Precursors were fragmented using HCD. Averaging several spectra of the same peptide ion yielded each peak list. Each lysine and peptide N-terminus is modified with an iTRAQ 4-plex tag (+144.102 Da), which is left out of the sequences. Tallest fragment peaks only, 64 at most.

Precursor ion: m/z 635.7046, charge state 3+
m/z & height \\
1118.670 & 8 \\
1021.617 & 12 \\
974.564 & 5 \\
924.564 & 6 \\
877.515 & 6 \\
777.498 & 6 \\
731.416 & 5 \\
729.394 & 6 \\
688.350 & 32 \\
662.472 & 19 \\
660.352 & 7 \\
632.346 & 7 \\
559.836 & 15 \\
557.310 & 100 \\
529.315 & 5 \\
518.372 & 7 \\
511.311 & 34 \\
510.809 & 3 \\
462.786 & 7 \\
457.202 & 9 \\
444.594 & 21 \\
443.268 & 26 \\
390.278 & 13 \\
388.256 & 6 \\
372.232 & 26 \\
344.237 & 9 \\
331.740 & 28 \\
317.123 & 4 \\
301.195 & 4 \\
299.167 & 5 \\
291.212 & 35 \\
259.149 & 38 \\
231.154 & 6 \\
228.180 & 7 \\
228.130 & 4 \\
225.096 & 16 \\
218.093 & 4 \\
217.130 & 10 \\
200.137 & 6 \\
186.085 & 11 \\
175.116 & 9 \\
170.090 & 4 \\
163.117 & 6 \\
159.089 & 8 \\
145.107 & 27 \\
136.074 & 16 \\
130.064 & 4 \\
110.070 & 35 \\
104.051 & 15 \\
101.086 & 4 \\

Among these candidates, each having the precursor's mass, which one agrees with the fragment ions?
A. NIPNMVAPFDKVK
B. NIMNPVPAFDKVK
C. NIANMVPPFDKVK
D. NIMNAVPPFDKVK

Result: C, NIANMVPPFDKVK. Matched b and y ions per candidate: 11 for A, 9 for B, 16 for C and 14 for D.

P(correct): 99%
Peak annotations: 104.051 [immonium M] | 145.107 [tag ion] | 186.085 [internal-AN] | 231.154 [a1] | 259.149 [b1] | 291.212 [y1] | 299.167 [internal-IAN] | 317.123 [internal-ANM] | 331.740 [y3++] | 344.237 [a2] | 372.232 [b2] | 390.278 [y2] | 443.268 [b3] | 457.202 [internal-PPFD] | 462.786 [y5++] | 511.311 [y6++] | 529.315 [a4] | 557.310 [b4] | 559.836 [y7++] | 632.346 [internal-PFDK] | 660.352 [a5] | 662.472 [y3] | 688.350 [b5] | 729.394 [internal-PPFDK] | 731.416 [internal-PFDKV] | 777.498 [y4] | 924.564 [y5] | 1021.617 [y6] | 1118.670 [y7]